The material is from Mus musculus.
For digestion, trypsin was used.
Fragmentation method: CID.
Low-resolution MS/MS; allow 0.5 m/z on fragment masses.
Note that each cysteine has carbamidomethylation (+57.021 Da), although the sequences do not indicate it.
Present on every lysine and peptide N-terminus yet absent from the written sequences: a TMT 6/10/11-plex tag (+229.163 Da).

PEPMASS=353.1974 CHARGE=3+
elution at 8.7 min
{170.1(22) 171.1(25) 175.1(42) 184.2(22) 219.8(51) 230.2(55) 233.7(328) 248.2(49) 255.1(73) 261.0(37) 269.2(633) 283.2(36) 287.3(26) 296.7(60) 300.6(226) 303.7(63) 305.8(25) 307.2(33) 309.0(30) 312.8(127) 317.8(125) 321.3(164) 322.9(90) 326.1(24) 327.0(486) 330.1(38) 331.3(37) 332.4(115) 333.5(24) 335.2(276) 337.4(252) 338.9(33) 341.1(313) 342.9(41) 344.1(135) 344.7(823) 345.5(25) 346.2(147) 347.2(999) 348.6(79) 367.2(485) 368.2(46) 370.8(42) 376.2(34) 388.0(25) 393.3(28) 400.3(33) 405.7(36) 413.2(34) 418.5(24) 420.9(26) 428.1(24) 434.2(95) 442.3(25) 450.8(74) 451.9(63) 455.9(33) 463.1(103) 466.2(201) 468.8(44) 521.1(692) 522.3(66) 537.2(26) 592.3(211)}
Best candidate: HVASVCR
Probability: 99%
Mods: only the fixed ones; Theoretical neutral mass: 1056.5701 Da; Error: +0.2 ppm; Matched intensity: 53%; Bond coverage: 6 of 6; From protein: EGF domain-specific O-linked N-acetylglucosamine transferase (Eogt, Q8BYW9); Organism: Mus musculus; Measured neutral mass: 1056.570 Da; Order taken from the database: none
Ion assignments: prec-18^3 at 347.2, y4 at 521.1, b3^2 at 269.2, b1 at 367.2, b2^2 at 233.7, y2 at 335.2, y6-18^2 at 337.4, y5 at 592.3, b2 at 466.2, y6^2 at 346.2, b4^2 at 312.8, y3 at 434.2, y4+i at 522.3, b1+i at 368.2, y1 at 175.1, b3 at 537.2